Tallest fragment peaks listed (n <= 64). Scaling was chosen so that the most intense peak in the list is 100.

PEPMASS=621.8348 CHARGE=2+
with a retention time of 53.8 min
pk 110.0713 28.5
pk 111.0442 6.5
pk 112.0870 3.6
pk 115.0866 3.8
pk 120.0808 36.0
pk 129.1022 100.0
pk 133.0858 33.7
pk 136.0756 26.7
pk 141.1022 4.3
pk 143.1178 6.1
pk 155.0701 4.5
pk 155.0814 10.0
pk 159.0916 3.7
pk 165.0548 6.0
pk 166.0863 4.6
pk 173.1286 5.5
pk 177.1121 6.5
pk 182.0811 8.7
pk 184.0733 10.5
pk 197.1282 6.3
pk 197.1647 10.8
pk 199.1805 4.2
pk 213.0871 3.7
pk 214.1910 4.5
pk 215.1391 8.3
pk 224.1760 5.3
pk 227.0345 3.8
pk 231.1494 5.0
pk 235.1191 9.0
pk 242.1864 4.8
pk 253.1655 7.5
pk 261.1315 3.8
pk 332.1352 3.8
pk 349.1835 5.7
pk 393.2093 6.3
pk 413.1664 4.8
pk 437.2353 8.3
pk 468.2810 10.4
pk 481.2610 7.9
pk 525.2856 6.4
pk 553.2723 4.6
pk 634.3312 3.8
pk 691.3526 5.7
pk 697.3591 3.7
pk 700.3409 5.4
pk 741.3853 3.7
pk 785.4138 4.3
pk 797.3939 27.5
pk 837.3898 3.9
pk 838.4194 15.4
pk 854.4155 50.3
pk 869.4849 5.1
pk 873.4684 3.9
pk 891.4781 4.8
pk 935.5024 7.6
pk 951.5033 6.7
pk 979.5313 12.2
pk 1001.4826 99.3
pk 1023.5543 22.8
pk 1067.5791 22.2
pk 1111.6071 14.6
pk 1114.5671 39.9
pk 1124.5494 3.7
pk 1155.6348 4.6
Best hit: KLFGPFTRNY
ID confidence: very strong
Formula: C60H87N15O14
Precursor error: -0.5 ppm
Explained intensity: 39%
Bonds covered: 7 of 9
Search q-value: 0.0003
From protein: Cytochrome b-245 light chain (CYBA, P13498)
Residues the ladder does not order: T7-N9
Assignments: {"112.09": "imm(R-NH3)", "120.08": "imm(F)", "136.08": "imm(Y)", "182.08": "y1", "214.19": "a2", "224.18": "b2-H2O", "242.19": "b2", "553.27": "y4", "700.34": "y5", "797.39": "y6", "837.39": "y7-NH3", "854.42": "y7", "1001.48": "y8", "1114.57": "y9"}

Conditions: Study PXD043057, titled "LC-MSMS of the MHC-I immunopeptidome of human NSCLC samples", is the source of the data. The sample was taken from Homo sapiens. Note that the peptides were measured with no protease digestion. Instrument: orbitrap.